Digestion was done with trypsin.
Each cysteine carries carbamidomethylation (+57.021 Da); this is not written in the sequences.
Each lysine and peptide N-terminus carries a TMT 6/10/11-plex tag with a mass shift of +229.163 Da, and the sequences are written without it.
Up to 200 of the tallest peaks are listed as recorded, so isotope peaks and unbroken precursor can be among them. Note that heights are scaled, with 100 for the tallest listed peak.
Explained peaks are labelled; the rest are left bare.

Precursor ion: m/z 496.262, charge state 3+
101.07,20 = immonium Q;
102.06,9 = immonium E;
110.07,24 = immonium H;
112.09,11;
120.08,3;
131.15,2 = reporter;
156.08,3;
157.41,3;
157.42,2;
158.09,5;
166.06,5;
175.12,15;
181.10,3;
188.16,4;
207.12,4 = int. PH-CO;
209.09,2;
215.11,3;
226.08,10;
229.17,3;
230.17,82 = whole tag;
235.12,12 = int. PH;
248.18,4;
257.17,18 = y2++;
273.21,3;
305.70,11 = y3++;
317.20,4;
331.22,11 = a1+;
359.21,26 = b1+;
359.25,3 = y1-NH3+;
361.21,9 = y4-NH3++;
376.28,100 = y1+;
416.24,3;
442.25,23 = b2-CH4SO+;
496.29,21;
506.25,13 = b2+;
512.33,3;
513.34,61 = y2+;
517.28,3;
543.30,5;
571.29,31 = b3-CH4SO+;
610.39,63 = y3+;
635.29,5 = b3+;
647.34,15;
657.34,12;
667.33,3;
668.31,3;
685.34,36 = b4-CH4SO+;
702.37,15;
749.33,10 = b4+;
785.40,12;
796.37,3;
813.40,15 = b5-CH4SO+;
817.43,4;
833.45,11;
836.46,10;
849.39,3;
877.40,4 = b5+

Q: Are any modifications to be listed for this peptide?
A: Yes. To be listed: oxidation on M2.

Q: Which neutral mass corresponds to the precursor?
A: The neutral mass is 1485.764 Da, from (m/z − 1.00728) × 3.

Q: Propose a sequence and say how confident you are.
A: {"EM(+15.99)ENQPHK": "very strong"}

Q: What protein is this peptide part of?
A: Tyrosine-protein kinase ABL2 (ABL2, P42684), residues 674 to 681.

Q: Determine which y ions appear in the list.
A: y1, y2 and y3.